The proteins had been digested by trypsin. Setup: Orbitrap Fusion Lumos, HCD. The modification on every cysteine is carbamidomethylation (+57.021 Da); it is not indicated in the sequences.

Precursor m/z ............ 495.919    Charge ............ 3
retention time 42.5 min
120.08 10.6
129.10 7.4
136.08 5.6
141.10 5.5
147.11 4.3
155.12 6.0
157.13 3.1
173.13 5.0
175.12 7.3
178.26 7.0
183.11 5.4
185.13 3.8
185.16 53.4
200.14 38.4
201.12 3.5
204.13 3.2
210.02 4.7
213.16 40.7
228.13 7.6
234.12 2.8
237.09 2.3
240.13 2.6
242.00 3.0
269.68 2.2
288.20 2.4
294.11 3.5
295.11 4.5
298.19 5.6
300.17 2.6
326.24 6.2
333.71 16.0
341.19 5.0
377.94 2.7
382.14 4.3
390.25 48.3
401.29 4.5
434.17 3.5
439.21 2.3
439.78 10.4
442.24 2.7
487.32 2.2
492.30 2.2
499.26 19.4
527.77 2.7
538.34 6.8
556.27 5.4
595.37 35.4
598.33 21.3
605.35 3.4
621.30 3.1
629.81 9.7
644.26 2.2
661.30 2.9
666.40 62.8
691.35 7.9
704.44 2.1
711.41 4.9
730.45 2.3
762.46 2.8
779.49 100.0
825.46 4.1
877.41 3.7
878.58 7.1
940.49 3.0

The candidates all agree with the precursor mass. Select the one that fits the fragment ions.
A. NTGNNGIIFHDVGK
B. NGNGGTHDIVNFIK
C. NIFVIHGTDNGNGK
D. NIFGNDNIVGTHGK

D fits best. b and y ions that find a matching peak: 2 for A, 2 for B, 6 for C and 14 for D.

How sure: 99%
Marked peaks:
m/z 147.11: y1
m/z 204.13: y2
m/z 341.19: y3
m/z 442.24: y4
m/z 499.26: y5
m/z 598.33: y6
m/z 711.41: y7
m/z 825.46: y8
m/z 940.49: y9
m/z 527.77: y10^2
m/z 556.27: y11^2
m/z 629.81: y12^2
m/z 228.13: b2
m/z 661.30: b6
m/z 129.10: y1-H2O
m/z 621.30: y12-NH3^2
m/z 644.26: b6-NH3
m/z 200.14: a2
m/z 434.17: FGND internal
m/z 120.08: immonium F
Probably co-isolated: LVIAGHLLR, charge 2, m/z 496.32; its peaks: y1 175.12, b2 213.16, y2 288.20, b3 326.24, y3 401.29, y4 538.34, y5 595.37, y6 666.40, b7 704.44, y7 779.49